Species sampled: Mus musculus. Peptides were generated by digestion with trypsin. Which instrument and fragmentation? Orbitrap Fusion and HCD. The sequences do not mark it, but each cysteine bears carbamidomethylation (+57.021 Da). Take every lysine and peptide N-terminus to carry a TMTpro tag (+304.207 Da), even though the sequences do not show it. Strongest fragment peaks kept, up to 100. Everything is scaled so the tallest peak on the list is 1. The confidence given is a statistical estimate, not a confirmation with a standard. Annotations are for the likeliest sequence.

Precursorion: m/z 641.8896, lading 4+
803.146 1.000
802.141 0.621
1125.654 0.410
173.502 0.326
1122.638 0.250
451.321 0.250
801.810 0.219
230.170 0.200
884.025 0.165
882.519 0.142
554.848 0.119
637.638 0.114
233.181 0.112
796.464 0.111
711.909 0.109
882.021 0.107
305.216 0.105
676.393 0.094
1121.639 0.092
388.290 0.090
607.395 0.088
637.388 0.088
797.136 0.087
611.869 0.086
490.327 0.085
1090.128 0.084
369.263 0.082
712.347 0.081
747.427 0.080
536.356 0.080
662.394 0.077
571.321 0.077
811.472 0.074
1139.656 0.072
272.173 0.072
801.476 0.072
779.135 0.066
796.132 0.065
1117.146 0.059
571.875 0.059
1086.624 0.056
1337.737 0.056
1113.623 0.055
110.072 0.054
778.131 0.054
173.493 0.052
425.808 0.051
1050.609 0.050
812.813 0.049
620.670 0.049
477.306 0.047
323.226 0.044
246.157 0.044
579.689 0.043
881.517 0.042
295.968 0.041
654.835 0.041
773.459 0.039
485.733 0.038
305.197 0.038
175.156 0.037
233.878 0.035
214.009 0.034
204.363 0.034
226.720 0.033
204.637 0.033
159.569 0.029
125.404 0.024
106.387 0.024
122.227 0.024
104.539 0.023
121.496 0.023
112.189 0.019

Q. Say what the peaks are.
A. 305.216 = tag ion, 369.263 = b_1++, 425.808 = b_2++, 451.321 = y_1+, 490.327 = b_3++, 536.356 = y_4++, 554.848 = b_4++, 571.875 = y_5++, 607.395 = y_6++, 611.869 = b_5++, 637.388 = precursor-H2O++++, 637.638 = precursor-NH3++++, 676.393 = b_6++, 711.909 = b_7++, 747.427 = b_8++

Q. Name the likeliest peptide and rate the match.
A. KLEENEAASTKK - 99%

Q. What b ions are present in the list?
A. b1, b2, b3, b4, b5, b6, b7 and b8.

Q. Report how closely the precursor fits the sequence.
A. We calculate m/z 641.8905, so the error is -1.3 ppm.

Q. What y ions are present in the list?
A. y1, y4, y5 and y6.